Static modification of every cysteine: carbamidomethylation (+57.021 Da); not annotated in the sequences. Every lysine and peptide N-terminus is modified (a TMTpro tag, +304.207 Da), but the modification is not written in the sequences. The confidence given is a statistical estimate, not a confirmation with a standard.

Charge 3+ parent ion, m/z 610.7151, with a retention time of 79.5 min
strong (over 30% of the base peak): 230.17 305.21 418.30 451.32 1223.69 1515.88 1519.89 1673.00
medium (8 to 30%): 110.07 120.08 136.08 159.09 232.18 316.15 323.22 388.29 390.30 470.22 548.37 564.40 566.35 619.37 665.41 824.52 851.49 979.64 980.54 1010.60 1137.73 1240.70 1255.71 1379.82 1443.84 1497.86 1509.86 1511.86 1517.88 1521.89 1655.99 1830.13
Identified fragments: y1 451.32, y2 566.35, y3 665.41, y4 851.49, y5 980.54, b1 418.30, b3 979.64, b6 1379.82, a1 390.30, p 1830.13, immonium W 159.09, whole tag 305.21
First choice: IKEWVDK
Conf.: almost certain
Modifications: only the fixed ones | Formula: C67[13C]21H143N13[15N]6O21 | Monoisotopic mass: 1829.1233 Da | Precursor mass error: +0.1 ppm | Explained intensity: 34% | Bond coverage: 6 of 6 | From protein: Obg-like ATPase 1 (Ola1, Q9CZ30) | Location: 247-253

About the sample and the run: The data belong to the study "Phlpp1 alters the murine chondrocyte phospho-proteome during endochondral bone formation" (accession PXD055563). Biological source: Mus musculus. Sample details: material: chondrocytes; extract: total protein (unenriched); fraction: 03. Protease used: trypsin. The instrument used was Orbitrap Fusion Lumos.